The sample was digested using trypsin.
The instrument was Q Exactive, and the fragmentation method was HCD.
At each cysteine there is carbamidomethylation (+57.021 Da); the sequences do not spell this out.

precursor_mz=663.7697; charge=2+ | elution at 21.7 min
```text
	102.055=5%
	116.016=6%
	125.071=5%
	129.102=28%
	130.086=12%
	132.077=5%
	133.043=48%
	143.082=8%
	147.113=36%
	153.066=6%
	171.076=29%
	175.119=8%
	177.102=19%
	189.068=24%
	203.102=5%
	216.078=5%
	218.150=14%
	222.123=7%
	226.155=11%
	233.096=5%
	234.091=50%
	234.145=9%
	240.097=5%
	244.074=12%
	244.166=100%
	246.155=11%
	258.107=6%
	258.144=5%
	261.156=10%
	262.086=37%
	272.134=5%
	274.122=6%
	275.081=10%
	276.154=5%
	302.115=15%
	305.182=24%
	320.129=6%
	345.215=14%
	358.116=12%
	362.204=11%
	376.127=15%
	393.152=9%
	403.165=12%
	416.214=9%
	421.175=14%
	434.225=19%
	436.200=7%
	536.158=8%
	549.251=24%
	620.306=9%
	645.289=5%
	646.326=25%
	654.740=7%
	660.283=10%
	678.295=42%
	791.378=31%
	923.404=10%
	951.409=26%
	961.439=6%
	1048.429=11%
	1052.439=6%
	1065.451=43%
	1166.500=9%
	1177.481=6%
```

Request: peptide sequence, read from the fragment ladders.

Precursor neutral mass is 1325.525 Da (m/z 663.7697, charge state 2+).

y series, C-terminal end first, starting from the mass of water plus a proton (19.018):
y1 147.113: +128.095 = K
y2 218.150: +71.037 = A
y3 305.182: +87.032 = S
y4 434.225: +129.043 = E
y5 549.251: +115.026 = D
y6 678.295: +129.044 = E
y7 791.378: +113.083 = L/I
y8 951.409: +160.031 = C(+57.02)
y9 1065.451: +114.042 = N
y10 1166.500: +101.049 = T
Interval from the last y ion to the full peptide (MH+): 160.03 = C(+57.02)

We read the b series from the N-terminus, starting from a proton (1.007):
b2 262.086: +261.079 = a gap consistent with C(+57.02) + T, or M(+15.99) + N
b3 376.127: +114.041 = N
b4 536.158: +160.031 = C(+57.02)

matched_peptide = CTNCLEDESAK; calculated_mass = 1325.523 Da. Caveat: nothing in these steps tells L from I.

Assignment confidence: near certain, 99%
Fragment annotation: y1 = 147.11, y2 = 218.15, y3 = 305.18, y4 = 434.23, y5 = 549.25, y6 = 678.30, y7 = 791.38, y8 = 951.41, y9 = 1065.45, y10 = 1166.50, b2 = 262.09, b3 = 376.13, b4 = 536.16, y1-18 = 129.10, y1-17 = 130.09, y4-18 = 416.21, y6-18 = 660.28, y9-17 = 1048.43, b2-18 = 244.07, b3-18 = 358.12, a1 = 133.04, a2 = 234.09, internal-CL = 274.12, internal-NC = 275.08, internal-CLE = 403.17, imm E = 102.06